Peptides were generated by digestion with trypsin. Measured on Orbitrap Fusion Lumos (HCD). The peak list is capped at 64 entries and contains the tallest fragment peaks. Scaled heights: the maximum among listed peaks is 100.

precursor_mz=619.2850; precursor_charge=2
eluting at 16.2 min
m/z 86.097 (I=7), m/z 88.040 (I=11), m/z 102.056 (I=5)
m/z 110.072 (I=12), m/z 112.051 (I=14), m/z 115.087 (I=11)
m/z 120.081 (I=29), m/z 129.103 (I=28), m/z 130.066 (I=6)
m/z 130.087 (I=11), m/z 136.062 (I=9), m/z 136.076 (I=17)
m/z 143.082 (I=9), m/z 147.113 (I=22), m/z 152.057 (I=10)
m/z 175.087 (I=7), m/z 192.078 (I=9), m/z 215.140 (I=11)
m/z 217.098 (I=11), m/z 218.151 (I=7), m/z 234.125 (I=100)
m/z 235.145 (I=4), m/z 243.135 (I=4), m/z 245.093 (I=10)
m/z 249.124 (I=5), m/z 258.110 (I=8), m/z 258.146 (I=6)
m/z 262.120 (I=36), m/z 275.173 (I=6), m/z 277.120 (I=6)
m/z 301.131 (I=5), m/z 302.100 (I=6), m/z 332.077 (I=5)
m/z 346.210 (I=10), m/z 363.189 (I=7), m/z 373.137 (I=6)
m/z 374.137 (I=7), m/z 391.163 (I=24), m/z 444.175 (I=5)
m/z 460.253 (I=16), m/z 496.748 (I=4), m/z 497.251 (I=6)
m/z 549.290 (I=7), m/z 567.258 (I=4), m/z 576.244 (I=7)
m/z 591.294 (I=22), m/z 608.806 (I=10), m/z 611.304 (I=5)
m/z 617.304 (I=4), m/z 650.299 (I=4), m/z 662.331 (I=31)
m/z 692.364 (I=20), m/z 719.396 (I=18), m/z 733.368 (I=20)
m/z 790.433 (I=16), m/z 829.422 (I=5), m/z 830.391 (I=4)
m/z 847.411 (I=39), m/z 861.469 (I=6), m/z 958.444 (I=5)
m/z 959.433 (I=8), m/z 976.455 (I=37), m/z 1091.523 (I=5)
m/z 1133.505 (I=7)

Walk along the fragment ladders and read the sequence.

With a charge of 2+, the precursor at m/z 619.2850 amounts to 1236.555 Da as a neutral molecule.

y series from the C-terminal end, starting value H2O + H+ (19.018):
y1 147.113: +128.095 = K
y2 275.173: +128.060 = Q
y3 346.210: +71.037 = A
y4 460.253: +114.043 = N
y5 591.294: +131.041 = M
y6 662.331: +71.037 = A
y7 733.368: +71.037 = A
y8 847.411: +114.043 = N
y9 976.455: +129.044 = E
Subtract the last y ion from the whole peptide (MH+): 261.11 = a gap that fits F + N (order open)

b ions, from the N-terminus, starting at a proton (1.007):
b2 262.120: +261.113 = a gap that fits F + N (order open)
b3 391.163: +129.043 = E
b5 576.244: +185.081 = a gap that fits A + N, or G + Q (order open)

That gives [261.113]ENAAMNAQK; these steps do not settle the rest.

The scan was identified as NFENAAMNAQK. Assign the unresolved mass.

NF accounts for the 261.113 gap (calc. 261.111).
Total: 1236.556 Da calculated, 1236.555 Da from the precursor.

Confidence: firm, 99%
Explained peaks: 102.06 Imm-E; 115.09 internal AA-CO; 120.08 Imm-F; 129.10 y1-H2O; 130.09 y1-NH3; 143.08 internal AA; 147.11 y1; 234.13 a2; 245.09 b2-NH3; 249.12 internal FE-CO; 258.15 y2-NH3; 262.12 b2; 275.17 y2; 277.12 internal FE; 346.21 y3; 374.14 b3-NH3; 391.16 b3; 460.25 y4; 576.24 b5; 591.29 y5; 662.33 y6; 733.37 y7; 830.39 y8-NH3; 847.41 y8; 958.44 y9-H2O; 959.43 y9-NH3; 976.46 y9